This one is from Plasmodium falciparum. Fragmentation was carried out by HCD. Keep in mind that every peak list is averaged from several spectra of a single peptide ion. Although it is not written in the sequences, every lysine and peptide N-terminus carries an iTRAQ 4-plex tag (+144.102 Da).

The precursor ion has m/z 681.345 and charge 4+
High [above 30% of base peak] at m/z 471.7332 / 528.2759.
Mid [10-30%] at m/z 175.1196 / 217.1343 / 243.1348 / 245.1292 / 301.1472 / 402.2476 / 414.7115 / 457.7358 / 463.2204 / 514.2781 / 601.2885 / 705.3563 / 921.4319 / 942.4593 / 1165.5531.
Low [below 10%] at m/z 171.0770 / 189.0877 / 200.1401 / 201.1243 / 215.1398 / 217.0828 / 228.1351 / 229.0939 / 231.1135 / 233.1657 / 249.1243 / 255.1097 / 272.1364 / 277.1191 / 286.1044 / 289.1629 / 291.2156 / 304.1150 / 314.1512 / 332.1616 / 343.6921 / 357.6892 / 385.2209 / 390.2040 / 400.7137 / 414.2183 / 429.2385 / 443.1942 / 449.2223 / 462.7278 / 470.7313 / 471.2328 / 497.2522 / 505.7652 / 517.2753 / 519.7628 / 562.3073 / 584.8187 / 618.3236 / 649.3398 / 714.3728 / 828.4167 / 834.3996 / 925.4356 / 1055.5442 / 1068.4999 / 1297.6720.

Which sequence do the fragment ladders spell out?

From precursor m/z 681.345 and charge 4+, the neutral mass comes to 2721.351 Da.

The y ions, taken from the C-terminus, build up from water plus a proton (19.018):
y1 175.1196: +156.1018 = R
y2 289.1629: +114.0433 = N
y3 402.2476: +113.0847 = L/I
y4 517.2753: +115.0277 = D
y5 618.3236: +101.0483 = T
y6 705.3563: +87.0327 = S
y7 834.3996: +129.0433 = E
y8 921.4319: +87.0323 = S
y9 1068.4999: +147.0680 = F
y10 1165.5531: +97.0532 = P
From the final y ion to the full peptide (MH+): 1556.81 = a stretch that the mass alone does not identify

The b ions, taken from the N-terminus, build up from a proton (1.007):
b2 429.2385: +428.2312 = a gap, perhaps F + H, after taking off the terminal +144.10
b4 601.2885: +172.0500 = a gap, perhaps D + G
b5 714.3728: +113.0843 = L/I
b6 828.4167: +114.0439 = N
b7 942.4593: +114.0426 = N
b8 1055.5442: +113.0849 = L/I
b10 1297.6720: +242.1278 = a gap, perhaps E + L/I

Between the cleavages of b 1297.6720 and y 1165.5531, by the precursor mass: 260.14 = a gap, perhaps F + L/I

From these steps alone: [428.2312][172.0500]LNNL[242.1278][260.14]PFSESTDLNR. L = Leu or Ile.

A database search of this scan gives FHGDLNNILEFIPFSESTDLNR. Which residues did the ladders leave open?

428.2312 = [iTRAQ4plex]-FH (calculated 428.229)
172.0500 = GD (calculated 172.048)
242.1278 = LE (calculated 242.127)
260.14 = FI (calculated 260.152)
Calculated mass 2721.352 Da; observed 2721.351 Da.

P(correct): 99%
Assigned peaks:
* 471.7332 = b7 2+
* 528.2759 = b8 2+
* 414.7115 = b6 2+
* 402.2476 = y3
* 217.1343 = int. PF-CO
* 942.4593 = b7
* 921.4319 = y8
* 705.3563 = y6
* 243.1348 = int. LE
* 601.2885 = b4
* 463.2204 = b7-NH3 2+
* 1165.5531 = y10
* 175.1196 = y1
* 245.1292 = int. PF
* 301.1472 = b4 2+
* 828.4167 = b6
* 517.2753 = y4
* 618.3236 = y5
* 1068.4999 = y9
* 1055.5442 = b8
* 272.1364 = y2-NH3
* 714.3728 = b5
* 649.3398 = b10 2+
* 332.1616 = int. PFS
* 314.1512 = int. PFS-H2O
* 834.3996 = y7
* 390.2040 = int. LEF
* 217.0828 = int. SE
* 357.6892 = b5 2+
* 429.2385 = b2
* 584.8187 = b9 2+
* 215.1398 = int. LE-CO
* 289.1629 = y2
* 189.0877 = int. ST
* 304.1150 = int. SES
* 249.1243 = int. EF-CO
* 519.7628 = b8-NH3 2+
* 228.1351 = int. LN
* 462.7278 = b7-H2O 2+
* 385.2209 = y3-NH3
* 229.0939 = int. NN
* 286.1044 = int. SES-H2O
* 200.1401 = int. LN-CO
* 171.0770 = int. ST-H2O
* 277.1191 = int. EF
* 1297.6720 = b10
* 925.4356 = b7-NH3